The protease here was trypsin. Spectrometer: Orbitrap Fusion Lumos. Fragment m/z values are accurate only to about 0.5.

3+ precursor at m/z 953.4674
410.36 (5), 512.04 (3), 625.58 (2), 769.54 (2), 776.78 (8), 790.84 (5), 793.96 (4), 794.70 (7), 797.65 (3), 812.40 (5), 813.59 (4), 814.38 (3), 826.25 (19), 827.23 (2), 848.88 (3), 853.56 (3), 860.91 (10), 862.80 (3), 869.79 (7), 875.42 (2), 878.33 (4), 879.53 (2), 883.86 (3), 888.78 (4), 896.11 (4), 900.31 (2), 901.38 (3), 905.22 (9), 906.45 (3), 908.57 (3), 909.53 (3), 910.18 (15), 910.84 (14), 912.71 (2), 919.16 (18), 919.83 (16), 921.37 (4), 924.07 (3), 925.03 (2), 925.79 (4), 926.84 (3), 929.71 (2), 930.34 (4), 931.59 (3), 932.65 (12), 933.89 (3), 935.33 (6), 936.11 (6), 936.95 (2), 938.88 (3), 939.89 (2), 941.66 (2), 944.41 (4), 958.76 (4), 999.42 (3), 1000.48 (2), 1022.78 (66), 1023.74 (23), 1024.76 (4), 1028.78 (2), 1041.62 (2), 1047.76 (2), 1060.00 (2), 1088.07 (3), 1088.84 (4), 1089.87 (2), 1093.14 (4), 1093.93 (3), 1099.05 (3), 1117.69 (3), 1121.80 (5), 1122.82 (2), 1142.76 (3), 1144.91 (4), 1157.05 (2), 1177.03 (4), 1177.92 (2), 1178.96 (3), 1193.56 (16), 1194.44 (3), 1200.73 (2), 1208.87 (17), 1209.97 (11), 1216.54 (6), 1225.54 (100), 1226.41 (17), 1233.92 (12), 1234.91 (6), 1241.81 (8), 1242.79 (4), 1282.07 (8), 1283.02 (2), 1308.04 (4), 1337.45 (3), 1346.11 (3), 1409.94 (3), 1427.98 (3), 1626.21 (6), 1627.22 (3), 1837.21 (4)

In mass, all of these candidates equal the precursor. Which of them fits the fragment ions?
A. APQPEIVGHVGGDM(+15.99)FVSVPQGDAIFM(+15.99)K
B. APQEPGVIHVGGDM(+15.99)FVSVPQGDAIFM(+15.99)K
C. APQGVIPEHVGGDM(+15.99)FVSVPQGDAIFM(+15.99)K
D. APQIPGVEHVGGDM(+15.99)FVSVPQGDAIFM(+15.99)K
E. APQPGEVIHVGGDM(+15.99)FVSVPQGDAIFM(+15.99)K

Candidate D, APQIPGVEHVGGDM(+15.99)FVSVPQGDAIFM(+15.99)K. b and y ions matched to peaks: 22 for A, 22 for B, 22 for C, 24 for D and 22 for E.

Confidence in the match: 99%
Fragment matches: b4 410.36, b15(2+) 776.78, b16(2+) 826.25, b18-18(2+) 910.18, b18-17(2+) 910.84, b18(2+) 919.16, y9 or b20-18(2+) 1022.78, b21(2+) 1060.00, b22(2+) 1117.69, y23(2+) 1225.54